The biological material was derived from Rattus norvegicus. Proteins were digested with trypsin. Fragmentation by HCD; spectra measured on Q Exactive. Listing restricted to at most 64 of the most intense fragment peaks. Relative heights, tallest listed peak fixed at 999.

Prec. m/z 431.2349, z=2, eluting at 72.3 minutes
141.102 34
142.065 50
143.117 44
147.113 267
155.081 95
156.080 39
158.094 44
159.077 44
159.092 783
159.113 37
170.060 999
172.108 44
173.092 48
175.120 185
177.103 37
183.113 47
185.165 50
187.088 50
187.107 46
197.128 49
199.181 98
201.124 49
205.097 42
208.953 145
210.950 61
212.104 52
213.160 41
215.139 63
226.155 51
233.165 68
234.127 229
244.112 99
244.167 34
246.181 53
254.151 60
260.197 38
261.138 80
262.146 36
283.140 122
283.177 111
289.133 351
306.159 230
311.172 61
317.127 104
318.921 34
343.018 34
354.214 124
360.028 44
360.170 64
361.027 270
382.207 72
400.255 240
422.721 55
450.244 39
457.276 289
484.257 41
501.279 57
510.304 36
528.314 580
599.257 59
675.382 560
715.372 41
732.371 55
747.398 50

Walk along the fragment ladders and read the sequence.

A neutral mass of 860.455 Da follows from the precursor at m/z 431.2349 with charge 2+.

y ladder (C-terminus first), start = water + proton (19.018):
y1 147.113: +128.095 = K
y2 246.181: +99.068 = V
y4 400.255: +154.074 = perhaps G + P (order unknown)
y5 457.276: +57.021 = G
y6 528.314: +71.038 = A
y7 675.382: +147.068 = F
Last y ion to whole peptide (MH+): 186.08 = W

From these steps alone: WFAG<gap 154.074>VK.

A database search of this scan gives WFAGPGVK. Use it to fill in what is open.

PG accounts for the 154.074 gap (calc. 154.074).
Its calculated mass is 860.454 Da, and the precursor gives 860.455.

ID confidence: very high, 99%
Explained peaks: y1 (147.113), y2 (246.181), y4 (400.255), y5 (457.276), y6 (528.314), y7 (675.382), a2 (306.159), parent-NH3(2+) (422.721), internal-GPG (212.104), internal-PGV (254.151), internal-AGPG (283.140), internal-GPGV (311.172), immonium W (159.092)